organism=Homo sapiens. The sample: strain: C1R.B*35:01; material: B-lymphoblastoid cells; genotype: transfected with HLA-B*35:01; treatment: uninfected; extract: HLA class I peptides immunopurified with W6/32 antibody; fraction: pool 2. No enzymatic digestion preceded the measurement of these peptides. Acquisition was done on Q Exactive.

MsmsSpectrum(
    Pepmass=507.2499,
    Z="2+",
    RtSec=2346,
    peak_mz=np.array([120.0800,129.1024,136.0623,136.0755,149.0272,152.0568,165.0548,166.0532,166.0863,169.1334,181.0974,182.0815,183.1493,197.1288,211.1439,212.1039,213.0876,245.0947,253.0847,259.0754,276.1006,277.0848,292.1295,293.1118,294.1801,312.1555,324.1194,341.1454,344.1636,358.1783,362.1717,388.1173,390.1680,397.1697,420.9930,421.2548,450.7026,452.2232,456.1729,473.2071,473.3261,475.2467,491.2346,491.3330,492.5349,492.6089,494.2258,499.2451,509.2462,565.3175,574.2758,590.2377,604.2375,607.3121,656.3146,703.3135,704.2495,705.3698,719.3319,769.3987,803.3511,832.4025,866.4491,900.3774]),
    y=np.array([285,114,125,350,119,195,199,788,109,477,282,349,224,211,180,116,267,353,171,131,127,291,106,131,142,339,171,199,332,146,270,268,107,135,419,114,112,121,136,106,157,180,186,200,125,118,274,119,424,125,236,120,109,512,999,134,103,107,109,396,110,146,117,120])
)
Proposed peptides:
1. M[Oxidation]PIFGGGRY	0.99
Modified residues: oxidation on M1; Molecular formula: C46H68N12O12S; Matched intensity: 31%; Backbone bonds with an ion: 6 of 8; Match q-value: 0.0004; Source protein: Erythroid differentiation-related factor 1 (EDRF1, Q3B7T1); Protein's organism: Homo sapiens; Neutral mass: 1012.485 Da; Residues whose order the peaks leave open: G6-R8
Assignments: 120.0800 [imm F], 136.0755 [imm Y], 181.0974 [b2-64], 182.0815 [y1], 245.0947 [b2], 294.1801 [b3-64], 358.1783 [b3], 452.2232 [y4], 475.2467 [prec-64^2+], 509.2462 [y5], 656.3146 [y6], 769.3987 [y7], 832.4025 [b8], 866.4491 [y8]